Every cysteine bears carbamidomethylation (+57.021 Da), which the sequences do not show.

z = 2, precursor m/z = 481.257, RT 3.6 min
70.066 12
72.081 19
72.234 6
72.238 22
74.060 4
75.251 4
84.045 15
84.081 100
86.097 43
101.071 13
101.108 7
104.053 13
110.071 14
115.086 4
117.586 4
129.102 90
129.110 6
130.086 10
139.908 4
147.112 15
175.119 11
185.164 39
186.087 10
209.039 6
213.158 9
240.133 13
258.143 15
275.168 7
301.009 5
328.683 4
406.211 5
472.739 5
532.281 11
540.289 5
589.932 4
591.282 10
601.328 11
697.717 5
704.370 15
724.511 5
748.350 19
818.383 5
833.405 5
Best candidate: KEIGQMQK 99%
Elemental formula: C40H72N12O13S; Calculated monoisotopic mass: 960.5063 Da; Bonds covered: 6 of 7; Protein match: Small ribosomal subunit protein uS2 (rpsB, A0A0K2GB56); Taxon: Nitrospira moscoviensis; Neutral mass: 960.499 Da; Order taken from the database: G4-Q5
Labelled peaks:
70.066 12 ?
72.081 19 ?
72.234 6 ?
72.238 22 ?
74.060 4 ?
75.251 4 ?
84.045 15 imm(E-H2O)
84.081 100 imm(K-NH3)
86.097 43 imm(L/I)
101.071 13 imm(Q)
101.108 7 a1
104.053 13 imm(M)
110.071 14 ?
115.086 4 ?
117.586 4 ?
129.102 90 y1-H2O
129.110 6 ?
130.086 10 y1-NH3
139.908 4 ?
147.112 15 y1
175.119 11 ?
185.164 39 ?
186.087 10 ?
209.039 6 ?
213.158 9 ?
240.133 13 b2-H2O
258.143 15 b2
275.168 7 y2
301.009 5 ?
328.683 4 ?
406.211 5 y3
472.739 5 precursor-NH3 2+
532.281 11 ?
540.289 5 ?
589.932 4 ?
591.282 10 y5
601.328 11 ?
697.717 5 ?
704.370 15 y6
724.511 5 ?
748.350 19 ?
818.383 5 ?
833.405 5 y7

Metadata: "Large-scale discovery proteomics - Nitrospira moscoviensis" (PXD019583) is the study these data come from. Source organism: Nitrospira moscoviensis. Sample conditions: run type: fraction series; strain: M-1; genome: NZ_CP011801.1; material: cells; medium: NOB mineral salts medium with nitrite; setting: membrane bioreactor, steady state; extract: soluble protein fraction, high pH reversed-phase fractionated; fraction: high pH fraction 8. Proteolysis was carried out with trypsin. Instrument: Q Exactive.